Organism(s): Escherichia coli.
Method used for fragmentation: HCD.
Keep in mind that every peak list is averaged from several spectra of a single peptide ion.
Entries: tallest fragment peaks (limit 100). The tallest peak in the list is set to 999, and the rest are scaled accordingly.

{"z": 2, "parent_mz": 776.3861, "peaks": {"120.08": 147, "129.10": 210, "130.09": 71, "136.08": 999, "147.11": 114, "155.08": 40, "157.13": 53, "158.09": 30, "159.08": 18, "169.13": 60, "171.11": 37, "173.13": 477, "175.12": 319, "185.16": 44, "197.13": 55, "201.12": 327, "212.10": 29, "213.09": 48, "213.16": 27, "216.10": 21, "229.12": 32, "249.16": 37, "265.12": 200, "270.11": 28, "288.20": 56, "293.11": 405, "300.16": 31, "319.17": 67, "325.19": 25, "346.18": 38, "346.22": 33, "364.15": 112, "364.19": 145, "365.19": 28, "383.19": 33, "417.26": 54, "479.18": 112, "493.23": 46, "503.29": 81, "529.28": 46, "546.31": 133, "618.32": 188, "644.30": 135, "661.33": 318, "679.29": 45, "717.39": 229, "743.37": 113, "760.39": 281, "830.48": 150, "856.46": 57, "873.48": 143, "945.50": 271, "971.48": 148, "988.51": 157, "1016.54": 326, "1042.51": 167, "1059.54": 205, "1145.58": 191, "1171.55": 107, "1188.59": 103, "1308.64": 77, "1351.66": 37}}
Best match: SLYEADLVDEAK(carb)R
Match probability: 0.99
Share of listed intensity explained: 68%
Protein's organism: Escherichia coli
Stretches of unproven order: S1-L2
Peak labels:
| m/z | ion |
|---|---|
| 136.08 | Y immonium |
| 158.09 | y_1-NH3 |
| 173.13 | a_2 |
| 175.12 | y_1 |
| 185.16 | internal LV-CO |
| 201.12 | b_2 |
| 213.16 | internal LV |
| 229.12 | internal DL |
| 265.12 | internal YE-CO |
| 293.11 | internal YE |
| 300.16 | internal ADL |
| 346.18 | b_3-H2O |
| 346.22 | y_2 |
| 364.15 | internal YEA |
| 364.19 | b_3 |
| 365.19 | b_3 isotope |
| 417.26 | y_3 |
| 479.18 | internal YEAD |
| 493.23 | b_4 |
| 529.28 | y_4-NH3 |
| 546.31 | y_4 |
| 644.30 | y_5-NH3 |
| 661.33 | y_5 |
| 679.29 | b_6 |
| 743.37 | y_6-NH3 |
| 760.39 | y_6 |
| 856.46 | y_7-NH3 |
| 873.48 | y_7 |
| 971.48 | y_8-NH3 |
| 988.51 | y_8 |
| 1042.51 | y_9-NH3 |
| 1059.54 | y_9 |
| 1171.55 | y_10-NH3 |
| 1188.59 | y_10 |
| 1351.66 | y_11 |